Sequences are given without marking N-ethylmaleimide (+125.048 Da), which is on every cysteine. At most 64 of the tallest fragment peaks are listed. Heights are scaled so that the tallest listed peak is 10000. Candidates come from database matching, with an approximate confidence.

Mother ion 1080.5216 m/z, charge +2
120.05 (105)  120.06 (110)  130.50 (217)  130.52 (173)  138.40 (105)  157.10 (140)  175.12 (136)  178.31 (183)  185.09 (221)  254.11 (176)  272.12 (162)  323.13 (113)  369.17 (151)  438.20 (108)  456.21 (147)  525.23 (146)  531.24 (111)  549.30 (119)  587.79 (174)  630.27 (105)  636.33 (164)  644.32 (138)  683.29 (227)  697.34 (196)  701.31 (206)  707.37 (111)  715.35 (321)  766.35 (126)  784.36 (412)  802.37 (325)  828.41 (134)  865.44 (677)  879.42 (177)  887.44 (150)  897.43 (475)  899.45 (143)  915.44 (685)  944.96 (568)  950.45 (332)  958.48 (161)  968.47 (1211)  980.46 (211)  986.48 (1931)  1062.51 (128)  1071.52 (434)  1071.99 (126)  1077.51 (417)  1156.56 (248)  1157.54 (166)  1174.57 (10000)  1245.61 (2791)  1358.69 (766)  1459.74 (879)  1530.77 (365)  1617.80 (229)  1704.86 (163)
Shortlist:
1. SPSPSSSATLAPPDSAASSSSLR 0.99
Mods: none; Elemental formula: C88H146N26O37; Calculated monoisotopic mass: 2159.0342 Da; Intensity explained: 88%; Cleavages seen: 17 of 22
Annotated peaks:
157.10  a2
175.12  y1
185.09  b2
254.11  b3-H2O
272.12  b3
369.17  b4
438.20  b5-H2O
456.21  b5
525.23  b6-H2O
531.24  int PSSSAT
549.30  y5
587.79  y12²⁺
630.27  b7
636.33  y6
683.29  b8-H2O
701.31  b8
707.37  y7
865.44  y9
887.44  y19-H2O²⁺
897.43  b10-H2O
915.44  b10
944.96  y20²⁺
958.48  a11
968.47  b11-H2O
980.46  y10
986.48  b11
1071.52  precursor-H2O²⁺
1077.51  y11
1156.56  y12-H2O
1157.54  y12-NH3
1174.57  y12
1245.61  y13
1358.69  y14
1459.74  y15
1530.77  y16
1617.80  y17
1704.86  y18

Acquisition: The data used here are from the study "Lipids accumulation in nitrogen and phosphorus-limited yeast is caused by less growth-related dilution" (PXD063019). Organisms in this study: Yarrowia lipolytica and Rhodotorula toruloides. Experimental condition: strain: IFO0880; material: cells; method: label-free data-dependent acquisition, Orbitrap Fusion Lumos. The digesting enzyme was trypsin. Peptide fragmentation: HCD.